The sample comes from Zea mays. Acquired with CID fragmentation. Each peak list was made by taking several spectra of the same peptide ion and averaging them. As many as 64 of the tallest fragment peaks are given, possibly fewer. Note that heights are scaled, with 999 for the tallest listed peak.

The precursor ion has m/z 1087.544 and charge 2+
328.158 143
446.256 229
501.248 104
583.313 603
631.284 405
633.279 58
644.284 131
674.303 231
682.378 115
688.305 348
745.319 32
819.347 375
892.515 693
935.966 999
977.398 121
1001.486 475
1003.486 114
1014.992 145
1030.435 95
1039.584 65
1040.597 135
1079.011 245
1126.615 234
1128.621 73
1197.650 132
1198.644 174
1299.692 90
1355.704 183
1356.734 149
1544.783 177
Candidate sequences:
1. TAMPMVGMGTASFPLVHEAVK (0.99)
Modified residues: none; Chemical formula: C96H156N24O27S3; Theoretical neutral mass: 2173.0734 Da; Bond coverage: 12 of 20
Explained peaks:
446.26: y(4)
583.31: y(5)
631.28: b(6)
682.38: y(6)
688.31: b(7)
819.35: b(8)
892.52: y(8)
935.97: y(18)^2
977.40: b(10)
1001.49: y(19)^2
1030.44: b(11)-18
1039.58: y(9)
1079.01: precursor-17^2
1126.62: y(10)
1197.65: y(11)
1198.64: y(11) M+1
1355.70: y(13)